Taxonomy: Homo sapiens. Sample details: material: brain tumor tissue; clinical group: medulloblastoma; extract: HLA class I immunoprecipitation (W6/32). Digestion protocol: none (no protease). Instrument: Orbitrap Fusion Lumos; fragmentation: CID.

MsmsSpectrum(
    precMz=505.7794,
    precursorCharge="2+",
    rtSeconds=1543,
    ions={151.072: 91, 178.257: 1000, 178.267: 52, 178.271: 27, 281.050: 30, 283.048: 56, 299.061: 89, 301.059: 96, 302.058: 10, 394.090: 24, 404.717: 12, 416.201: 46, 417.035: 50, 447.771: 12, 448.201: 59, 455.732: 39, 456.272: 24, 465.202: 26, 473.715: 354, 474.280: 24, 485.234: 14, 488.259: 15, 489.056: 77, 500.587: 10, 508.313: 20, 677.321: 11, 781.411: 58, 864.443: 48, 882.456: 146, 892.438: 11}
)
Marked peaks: 508.313 [y4]; 781.411 [y7 +ASD]; 882.456 [y8 +T]; 864.443 [b8]; 485.234 [b5-H2O]
ID: KTASDFITK - fairly confident, 90%
Mods: none
Chemical formula: C45H75N11O15
Precursor error: -0.2 ppm
Matched intensity: 11%
Backbone bonds with an ion: 4 of 8
Organism: Homo sapiens
Measured neutral mass: 1009.544 Da
Residues whose order the peaks leave open: A3-D5, F6-T8